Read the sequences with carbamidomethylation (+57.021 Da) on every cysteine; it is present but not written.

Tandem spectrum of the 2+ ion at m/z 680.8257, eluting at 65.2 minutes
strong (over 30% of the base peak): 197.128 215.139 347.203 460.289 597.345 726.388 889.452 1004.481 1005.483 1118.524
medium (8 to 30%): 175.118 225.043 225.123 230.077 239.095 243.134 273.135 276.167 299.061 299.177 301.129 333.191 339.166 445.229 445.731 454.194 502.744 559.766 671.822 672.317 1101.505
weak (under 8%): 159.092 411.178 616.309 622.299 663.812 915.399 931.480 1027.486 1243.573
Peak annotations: [(175.118, "y1"), (215.139, "a2"), (225.123, "b2-H2O"), (230.077, "internal ND"), (243.134, "b2"), (276.167, "y2"), (299.177, "y5++"), (339.166, "b3-H2O"), (347.203, "y3"), (445.229, "y7++"), (445.731, "y7++ M+1"), (454.194, "b4-H2O"), (460.289, "y4"), (502.744, "y8++"), (559.766, "y9++"), (597.345, "y5"), (616.309, "y10++"), (671.822, "parent-H2O++"), (672.317, "parent-NH3++"), (726.388, "y6"), (889.452, "y7"), (1004.481, "y8"), (1005.483, "y8 M+1"), (1101.505, "y9-NH3"), (1118.524, "y9")]
Hits: {"EINDYEHLATR": "99%"}
Elemental formula: C58H89N17O21; Calculated monoisotopic mass: 1359.6419 Da; Intensity explained: 83%; Bond coverage: 10 of 10; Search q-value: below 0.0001; Protein match: Methionine--tRNA ligase (metG, Q6MMA3); Taxon: Bdellovibrio bacteriovorus; Residues whose order the peaks leave open: none

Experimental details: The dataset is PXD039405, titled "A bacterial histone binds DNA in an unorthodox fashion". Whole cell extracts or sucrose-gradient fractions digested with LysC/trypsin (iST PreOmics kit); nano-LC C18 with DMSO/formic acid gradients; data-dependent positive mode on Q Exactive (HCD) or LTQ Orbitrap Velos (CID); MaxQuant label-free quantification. The protease used was trypsin. The method of fragmentation was HCD.